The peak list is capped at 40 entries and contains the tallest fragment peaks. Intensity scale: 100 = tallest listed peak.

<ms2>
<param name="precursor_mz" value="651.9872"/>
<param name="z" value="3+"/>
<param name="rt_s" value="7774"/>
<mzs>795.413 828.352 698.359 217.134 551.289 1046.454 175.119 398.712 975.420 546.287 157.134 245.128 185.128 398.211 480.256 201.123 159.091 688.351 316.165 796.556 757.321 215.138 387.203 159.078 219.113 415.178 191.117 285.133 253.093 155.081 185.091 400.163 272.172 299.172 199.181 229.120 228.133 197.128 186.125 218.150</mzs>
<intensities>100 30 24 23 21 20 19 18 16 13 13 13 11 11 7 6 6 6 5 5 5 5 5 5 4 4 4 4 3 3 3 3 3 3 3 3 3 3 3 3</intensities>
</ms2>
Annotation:
- y7, 795.41
- b7, 828.35
- y6, 698.36
- y5, 551.29
- b9, 1046.45
- y1, 175.12
- b8, 975.42
- int(AL-28), 157.13
- y2-17, 245.13
- int(AL), 185.13
- y7^2, 398.21
- y4, 480.26
- int(EV-28), 201.12
- int(PFA), 316.17
- b6, 757.32
- int(PFAA), 387.20
- int(AF), 219.11
- int(AF-28), 191.12
- b2, 285.13
- int(HD), 253.09
- b3, 400.16
- int(EV), 229.12
ID: FHDEVEAFALPFAAFSR (near certain)
Theoretical neutral mass: 1952.9421 Da
Error: -1.2 ppm
Explained intensity: 75%
Bond coverage: 11 of 16
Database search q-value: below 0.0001
Source protein: Transcriptional regulator, LysR family (SPO0980, Q5LUS3)
Location: 253-269
Species: Ruegeria pomeroyi
Residues the ladder does not order: F1-H2, E4-E6, A14-S16

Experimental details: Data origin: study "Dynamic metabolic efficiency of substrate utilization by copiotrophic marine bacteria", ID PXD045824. The study covers Alteromonas macleodii and Ruegeria pomeroyi DSS-3. Sample conditions: strain: DSS-3; material: cells; medium: acetate. The proteins underwent trypsin digestion. For these measurements the instrument was Orbitrap Fusion.